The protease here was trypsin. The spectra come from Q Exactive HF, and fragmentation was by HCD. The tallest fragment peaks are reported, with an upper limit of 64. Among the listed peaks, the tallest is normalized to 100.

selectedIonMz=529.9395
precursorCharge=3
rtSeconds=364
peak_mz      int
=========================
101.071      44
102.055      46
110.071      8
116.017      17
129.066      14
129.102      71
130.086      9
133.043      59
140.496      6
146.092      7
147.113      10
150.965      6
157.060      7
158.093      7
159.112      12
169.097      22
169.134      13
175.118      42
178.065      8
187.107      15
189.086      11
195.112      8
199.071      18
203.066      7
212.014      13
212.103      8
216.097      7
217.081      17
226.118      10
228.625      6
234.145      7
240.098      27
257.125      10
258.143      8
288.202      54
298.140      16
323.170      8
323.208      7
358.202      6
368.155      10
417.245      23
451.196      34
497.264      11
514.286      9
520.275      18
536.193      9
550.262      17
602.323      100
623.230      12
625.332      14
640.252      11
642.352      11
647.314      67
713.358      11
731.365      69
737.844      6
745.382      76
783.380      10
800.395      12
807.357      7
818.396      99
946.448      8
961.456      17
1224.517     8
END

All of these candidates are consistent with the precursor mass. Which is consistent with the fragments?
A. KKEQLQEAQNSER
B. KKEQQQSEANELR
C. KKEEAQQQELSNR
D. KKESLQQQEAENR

B - KKEQQQSEANELR. The b and y ion matches total 2 for A, 9 for B, 4 for C and 2 for D.

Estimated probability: 99%
Matched peaks:
y1	175.118
y2	288.202
y3	417.245
y5	602.323
y6	731.365
y7	818.396
y8	946.448
b2++	129.102
b5	642.352
y1-NH3	158.093
y6-H2O	713.358
b4-NH3	497.264
b5-NH3	625.332
Q immonium	101.071
E immonium	102.055